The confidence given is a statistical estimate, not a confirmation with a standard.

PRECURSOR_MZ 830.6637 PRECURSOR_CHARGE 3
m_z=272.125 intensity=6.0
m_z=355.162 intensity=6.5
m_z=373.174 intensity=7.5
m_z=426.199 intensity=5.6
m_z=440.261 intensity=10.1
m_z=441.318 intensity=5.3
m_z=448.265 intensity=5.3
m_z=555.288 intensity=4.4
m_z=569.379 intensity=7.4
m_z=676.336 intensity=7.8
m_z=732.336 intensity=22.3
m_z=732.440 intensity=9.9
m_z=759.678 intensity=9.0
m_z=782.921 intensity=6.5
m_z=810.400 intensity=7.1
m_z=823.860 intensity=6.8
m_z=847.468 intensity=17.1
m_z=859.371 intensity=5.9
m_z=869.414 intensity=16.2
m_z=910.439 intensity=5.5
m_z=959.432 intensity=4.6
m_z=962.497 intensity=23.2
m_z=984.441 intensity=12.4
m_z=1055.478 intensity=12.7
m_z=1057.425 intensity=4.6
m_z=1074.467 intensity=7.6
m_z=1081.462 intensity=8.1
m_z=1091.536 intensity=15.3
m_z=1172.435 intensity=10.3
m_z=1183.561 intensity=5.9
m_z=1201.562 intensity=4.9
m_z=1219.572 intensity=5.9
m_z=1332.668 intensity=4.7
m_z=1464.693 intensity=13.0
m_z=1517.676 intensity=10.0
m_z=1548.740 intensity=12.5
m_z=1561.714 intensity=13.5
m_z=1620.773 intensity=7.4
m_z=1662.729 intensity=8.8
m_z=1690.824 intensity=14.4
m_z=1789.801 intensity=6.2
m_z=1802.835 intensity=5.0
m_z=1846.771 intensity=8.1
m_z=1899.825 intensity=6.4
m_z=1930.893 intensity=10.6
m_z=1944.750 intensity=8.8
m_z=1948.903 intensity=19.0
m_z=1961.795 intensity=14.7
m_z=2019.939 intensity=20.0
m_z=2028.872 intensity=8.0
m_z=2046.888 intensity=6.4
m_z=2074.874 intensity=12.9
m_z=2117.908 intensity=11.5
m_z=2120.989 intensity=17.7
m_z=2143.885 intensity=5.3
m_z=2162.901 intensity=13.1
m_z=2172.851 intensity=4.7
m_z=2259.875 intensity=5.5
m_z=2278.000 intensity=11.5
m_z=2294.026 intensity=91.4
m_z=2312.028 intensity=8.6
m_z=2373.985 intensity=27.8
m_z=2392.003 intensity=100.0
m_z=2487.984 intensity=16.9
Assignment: K[Label:2H(4)]SLDS[Phospho]DES[Phospho]EDEEDDYQQK[Label:2H(4)]R[Label:13C(6)], 0.75 / K[Label:2H(4)]S[Phospho]LDS[Phospho]DESEDEEDDYQQK[Label:2H(4)]R[Label:13C(6)], 0.10 / K[Label:2H(4)]S[Phospho]LDSDES[Phospho]EDEEDDYQQK[Label:2H(4)]R[Label:13C(6)], 0.05
Localization is not certain.
Protein match: 28 kDa heat- and acid-stable phosphoprotein (PDAP1, Q13442); Protein's organism: Homo sapiens; Measured neutral mass: 2488.969 Da
Matched peaks (first sequence): [(441.318, "y3+"), (448.265, "b4+"), (569.379, "y4+"), (732.440, "y5+"), (847.468, "y6+"), (962.497, "y7+"), (1091.536, "y8+"), (1172.435, "b10-H3PO4+"), (1662.729, "y13-H3PO4+"), (1944.750, "y15-H3PO4+"), (2172.851, "y17-H3PO4+"), (2259.875, "y18-H3PO4+")]

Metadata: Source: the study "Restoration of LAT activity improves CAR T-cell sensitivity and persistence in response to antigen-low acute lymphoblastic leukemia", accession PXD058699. organism=Homo sapiens. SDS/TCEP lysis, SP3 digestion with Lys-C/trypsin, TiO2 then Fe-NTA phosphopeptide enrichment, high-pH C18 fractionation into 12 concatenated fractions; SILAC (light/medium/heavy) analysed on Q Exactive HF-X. Cleaved with trypsin. The spectra were recorded on Q Exactive HF-X. Fragment m/z values are singly charged equivalents where a charge could be assigned, and as recorded otherwise.